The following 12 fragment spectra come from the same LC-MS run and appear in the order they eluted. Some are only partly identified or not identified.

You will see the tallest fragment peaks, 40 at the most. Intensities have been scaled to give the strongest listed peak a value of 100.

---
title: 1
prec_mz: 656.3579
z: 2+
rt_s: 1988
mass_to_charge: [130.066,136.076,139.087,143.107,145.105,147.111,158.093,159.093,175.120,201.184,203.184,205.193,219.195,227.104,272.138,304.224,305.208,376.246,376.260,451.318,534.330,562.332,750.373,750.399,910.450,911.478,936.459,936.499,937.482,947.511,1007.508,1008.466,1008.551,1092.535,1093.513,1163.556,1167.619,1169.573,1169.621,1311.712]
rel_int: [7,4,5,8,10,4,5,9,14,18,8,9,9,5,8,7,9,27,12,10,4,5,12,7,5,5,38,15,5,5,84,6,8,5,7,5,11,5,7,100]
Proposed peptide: [iTRAQ8plex]-AWSFNINR
Probability correct: 0.45
Fragment ions: 158.093 (y1-NH3) | 159.093 (Imm-W) | 175.120 (y1) | 272.138 (y2-NH3) | 376.246 (b1) | 534.330 (a2) | 562.332 (b2) | 750.399 (y6) | 936.459 (y7) | 1311.712 (precursor)

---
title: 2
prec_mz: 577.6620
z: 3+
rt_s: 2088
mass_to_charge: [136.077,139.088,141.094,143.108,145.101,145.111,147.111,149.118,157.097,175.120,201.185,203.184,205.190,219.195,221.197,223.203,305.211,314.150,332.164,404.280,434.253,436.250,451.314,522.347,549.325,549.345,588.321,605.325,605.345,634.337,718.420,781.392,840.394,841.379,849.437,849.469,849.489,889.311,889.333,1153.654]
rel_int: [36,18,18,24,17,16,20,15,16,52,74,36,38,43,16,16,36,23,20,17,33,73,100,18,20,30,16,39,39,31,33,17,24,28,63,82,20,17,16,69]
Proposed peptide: no confident match

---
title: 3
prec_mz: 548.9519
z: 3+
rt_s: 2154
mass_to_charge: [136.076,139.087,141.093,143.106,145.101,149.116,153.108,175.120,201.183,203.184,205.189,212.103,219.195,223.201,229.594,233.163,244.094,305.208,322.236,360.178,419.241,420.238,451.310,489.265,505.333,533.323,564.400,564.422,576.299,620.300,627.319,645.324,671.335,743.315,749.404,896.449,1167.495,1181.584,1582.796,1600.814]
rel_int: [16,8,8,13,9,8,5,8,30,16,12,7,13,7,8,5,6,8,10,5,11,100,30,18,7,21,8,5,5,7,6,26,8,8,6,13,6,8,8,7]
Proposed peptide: none found

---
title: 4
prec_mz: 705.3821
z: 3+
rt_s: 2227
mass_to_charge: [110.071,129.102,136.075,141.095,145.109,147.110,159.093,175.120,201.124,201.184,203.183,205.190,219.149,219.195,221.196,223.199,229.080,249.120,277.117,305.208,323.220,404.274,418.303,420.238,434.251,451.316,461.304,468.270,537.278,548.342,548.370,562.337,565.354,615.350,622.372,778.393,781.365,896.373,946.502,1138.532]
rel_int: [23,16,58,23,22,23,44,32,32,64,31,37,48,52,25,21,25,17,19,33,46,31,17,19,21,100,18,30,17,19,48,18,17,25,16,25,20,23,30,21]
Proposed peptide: [iTRAQ8plex]-YFYIQAVDTSGNK[iTRAQ8plex]
Probability correct: 0.40
Fragment ions: 136.075 (Imm-Y) | 305.208 (cleaved tag) | 451.316 (y1) | 468.270 (b1) | 548.342 (y2-NH3) | 565.354 (y2) | 615.350 (b2) | 622.372 (y3) | 778.393 (b3)

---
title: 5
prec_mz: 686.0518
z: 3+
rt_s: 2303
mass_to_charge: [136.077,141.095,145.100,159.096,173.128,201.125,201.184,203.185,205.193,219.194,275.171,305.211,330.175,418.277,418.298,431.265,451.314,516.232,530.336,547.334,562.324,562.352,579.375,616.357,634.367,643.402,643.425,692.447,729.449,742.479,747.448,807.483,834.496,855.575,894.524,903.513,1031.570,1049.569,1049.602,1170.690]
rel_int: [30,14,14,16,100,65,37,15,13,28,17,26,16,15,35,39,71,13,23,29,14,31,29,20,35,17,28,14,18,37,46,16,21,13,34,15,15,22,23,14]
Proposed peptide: [iTRAQ8plex]-EVITFLATDSHSK[iTRAQ8plex]
Probability correct: 0.25
Other possibilities: [iTRAQ8plex]-EVTIFLATDSHSK[iTRAQ8plex] (0.10)
The order of two neighbouring residues is in doubt.
Fragment ions for the leading candidate: 305.211 (cleaved tag) | 451.314 (y1) | 729.449 (b4-H2O) | 747.448 (b4) | 894.524 (b5) | 1049.569 (y7)

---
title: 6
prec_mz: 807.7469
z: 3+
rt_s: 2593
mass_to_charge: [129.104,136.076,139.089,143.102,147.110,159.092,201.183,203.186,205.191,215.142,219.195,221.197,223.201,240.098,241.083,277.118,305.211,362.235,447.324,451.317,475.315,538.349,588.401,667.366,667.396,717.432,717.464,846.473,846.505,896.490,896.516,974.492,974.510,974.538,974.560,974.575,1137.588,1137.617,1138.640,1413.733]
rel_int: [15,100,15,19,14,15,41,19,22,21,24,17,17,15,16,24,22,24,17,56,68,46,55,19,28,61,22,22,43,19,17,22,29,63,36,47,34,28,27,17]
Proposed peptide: unidentified

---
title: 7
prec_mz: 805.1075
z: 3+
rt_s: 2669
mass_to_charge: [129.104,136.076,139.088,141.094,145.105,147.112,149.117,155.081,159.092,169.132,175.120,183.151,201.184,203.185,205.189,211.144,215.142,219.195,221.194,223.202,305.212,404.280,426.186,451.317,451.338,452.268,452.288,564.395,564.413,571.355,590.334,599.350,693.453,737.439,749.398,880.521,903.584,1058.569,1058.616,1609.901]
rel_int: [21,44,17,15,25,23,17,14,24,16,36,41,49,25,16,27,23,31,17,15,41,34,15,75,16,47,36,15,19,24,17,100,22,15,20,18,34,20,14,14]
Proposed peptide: not identified

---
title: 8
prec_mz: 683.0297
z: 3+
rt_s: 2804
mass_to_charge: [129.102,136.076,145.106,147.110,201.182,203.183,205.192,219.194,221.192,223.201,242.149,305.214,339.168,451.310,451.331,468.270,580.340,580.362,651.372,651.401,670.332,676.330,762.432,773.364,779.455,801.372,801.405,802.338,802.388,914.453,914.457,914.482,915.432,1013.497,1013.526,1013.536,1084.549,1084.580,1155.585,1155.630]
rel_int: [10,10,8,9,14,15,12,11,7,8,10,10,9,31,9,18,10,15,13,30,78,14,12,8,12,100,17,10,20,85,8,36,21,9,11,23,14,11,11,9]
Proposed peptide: unidentified

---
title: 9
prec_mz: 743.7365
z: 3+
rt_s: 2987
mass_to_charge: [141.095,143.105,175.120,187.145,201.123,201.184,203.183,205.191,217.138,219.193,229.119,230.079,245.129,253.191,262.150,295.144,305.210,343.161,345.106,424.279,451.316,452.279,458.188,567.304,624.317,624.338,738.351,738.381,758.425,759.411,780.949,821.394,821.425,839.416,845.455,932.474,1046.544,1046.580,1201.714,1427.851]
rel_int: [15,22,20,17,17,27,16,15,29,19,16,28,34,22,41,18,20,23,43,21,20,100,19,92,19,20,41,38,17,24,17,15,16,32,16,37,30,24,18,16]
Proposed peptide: no peptide assigned

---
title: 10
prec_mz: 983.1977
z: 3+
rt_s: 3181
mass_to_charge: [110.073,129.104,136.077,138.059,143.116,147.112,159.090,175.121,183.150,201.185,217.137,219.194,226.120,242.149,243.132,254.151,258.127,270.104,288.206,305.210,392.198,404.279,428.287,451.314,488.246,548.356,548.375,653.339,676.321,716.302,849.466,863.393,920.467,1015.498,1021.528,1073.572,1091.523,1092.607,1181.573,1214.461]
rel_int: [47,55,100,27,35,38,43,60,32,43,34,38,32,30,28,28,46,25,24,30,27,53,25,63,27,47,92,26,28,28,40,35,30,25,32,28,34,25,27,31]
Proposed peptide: no confident match

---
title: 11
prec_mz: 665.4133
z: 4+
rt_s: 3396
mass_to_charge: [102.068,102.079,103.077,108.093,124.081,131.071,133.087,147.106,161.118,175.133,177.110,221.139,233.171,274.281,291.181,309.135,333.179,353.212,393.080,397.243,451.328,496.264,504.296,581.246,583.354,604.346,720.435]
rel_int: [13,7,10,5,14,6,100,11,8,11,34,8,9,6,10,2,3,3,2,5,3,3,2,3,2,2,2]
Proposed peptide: unidentified

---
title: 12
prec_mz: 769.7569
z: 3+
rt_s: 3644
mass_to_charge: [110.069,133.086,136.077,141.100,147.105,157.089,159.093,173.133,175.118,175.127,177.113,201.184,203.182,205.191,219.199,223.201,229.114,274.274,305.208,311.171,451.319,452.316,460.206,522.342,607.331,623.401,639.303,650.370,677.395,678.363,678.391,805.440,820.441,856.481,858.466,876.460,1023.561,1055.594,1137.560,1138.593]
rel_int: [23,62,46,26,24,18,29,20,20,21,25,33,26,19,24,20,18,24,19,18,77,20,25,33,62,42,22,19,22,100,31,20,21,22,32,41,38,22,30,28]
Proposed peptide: unassigned

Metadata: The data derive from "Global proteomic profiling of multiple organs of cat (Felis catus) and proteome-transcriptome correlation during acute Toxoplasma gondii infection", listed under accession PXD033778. The sample was taken from Felis catus. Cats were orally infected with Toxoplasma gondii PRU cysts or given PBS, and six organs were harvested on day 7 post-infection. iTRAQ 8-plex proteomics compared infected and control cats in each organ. Recorded for this sample: time: 7 days post-infection. Proteins were subjected to digestion with trypsin. Tandem mass spectra were obtained on TripleTOF 5600.